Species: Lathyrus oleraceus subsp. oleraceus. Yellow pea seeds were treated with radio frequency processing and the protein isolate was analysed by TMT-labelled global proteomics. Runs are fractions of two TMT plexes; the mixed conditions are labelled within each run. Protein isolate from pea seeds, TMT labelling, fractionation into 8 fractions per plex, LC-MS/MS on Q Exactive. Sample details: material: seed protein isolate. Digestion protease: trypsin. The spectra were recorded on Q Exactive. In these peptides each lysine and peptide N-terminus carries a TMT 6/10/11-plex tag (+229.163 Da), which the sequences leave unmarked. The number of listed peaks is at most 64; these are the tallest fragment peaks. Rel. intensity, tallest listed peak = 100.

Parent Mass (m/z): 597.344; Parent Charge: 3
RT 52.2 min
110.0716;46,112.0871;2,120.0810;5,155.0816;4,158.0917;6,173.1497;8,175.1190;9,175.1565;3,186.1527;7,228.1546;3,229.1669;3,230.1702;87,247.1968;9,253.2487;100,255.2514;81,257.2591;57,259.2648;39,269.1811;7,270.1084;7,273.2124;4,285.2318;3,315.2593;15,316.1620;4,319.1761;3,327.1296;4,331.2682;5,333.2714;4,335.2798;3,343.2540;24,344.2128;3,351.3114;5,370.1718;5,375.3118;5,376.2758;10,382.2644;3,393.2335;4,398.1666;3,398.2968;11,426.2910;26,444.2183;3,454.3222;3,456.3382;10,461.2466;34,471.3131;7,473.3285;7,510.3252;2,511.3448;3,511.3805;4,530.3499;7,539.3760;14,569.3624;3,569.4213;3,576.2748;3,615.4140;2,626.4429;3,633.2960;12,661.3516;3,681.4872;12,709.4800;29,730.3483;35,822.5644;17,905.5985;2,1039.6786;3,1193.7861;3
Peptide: PVIGILTHPGDGATGR
Match confidence: 99%
Mods: only the fixed ones
Molecular formula: C76[13C]4H133N22[15N]O23
Backbone bonds with an ion: 9 of 15
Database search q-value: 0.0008
Measured neutral mass: 1789.010 Da
Explained peaks: 230.1702 [cleaved tag] | 110.0716 [imm(H)] | 730.3483 [y8] | 461.2466 [y5] | 709.4800 [b5] | 426.2910 [b2] | 822.5644 [b6] | 539.3760 [b3] | 681.4872 [a5] | 633.2960 [y7] | 398.2968 [a2] | 175.1190 [y1] | 270.1084 [internal PGD] | 158.0917 [y1-NH3] | 511.3805 [a3] | 316.1620 [y3-NH3] | 327.1296 [internal PGDG] | 576.2748 [y6] | 398.1666 [internal PGDGA] | 444.2183 [y5-NH3] | 905.5985 [b7-H2O] | 112.0871 [imm(R-NH3)]